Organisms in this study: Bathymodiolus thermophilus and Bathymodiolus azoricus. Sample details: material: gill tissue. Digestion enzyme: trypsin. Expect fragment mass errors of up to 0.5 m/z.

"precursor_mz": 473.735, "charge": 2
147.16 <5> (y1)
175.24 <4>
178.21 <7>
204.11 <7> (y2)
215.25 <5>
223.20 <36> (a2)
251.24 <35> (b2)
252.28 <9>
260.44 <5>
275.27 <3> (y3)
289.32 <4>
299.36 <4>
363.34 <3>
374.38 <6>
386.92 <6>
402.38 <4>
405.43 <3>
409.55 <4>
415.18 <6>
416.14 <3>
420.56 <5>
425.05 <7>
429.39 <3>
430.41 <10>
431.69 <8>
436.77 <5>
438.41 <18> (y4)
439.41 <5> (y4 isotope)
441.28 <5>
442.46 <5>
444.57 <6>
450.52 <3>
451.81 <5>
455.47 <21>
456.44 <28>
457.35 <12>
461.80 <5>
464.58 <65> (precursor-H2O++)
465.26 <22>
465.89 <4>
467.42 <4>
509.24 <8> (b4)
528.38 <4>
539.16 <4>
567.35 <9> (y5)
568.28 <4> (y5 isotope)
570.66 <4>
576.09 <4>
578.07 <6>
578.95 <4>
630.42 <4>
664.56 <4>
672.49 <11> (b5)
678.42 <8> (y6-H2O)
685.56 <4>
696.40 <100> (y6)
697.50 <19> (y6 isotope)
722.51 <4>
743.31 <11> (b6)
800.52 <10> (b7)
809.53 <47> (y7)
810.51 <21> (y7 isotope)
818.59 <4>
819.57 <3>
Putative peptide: HIEEYAGK (99%)
Modified residues: none
Share of listed intensity explained: 60%
Backbone bonds with an ion: 7 of 7
Neutral mass: 945.455 Da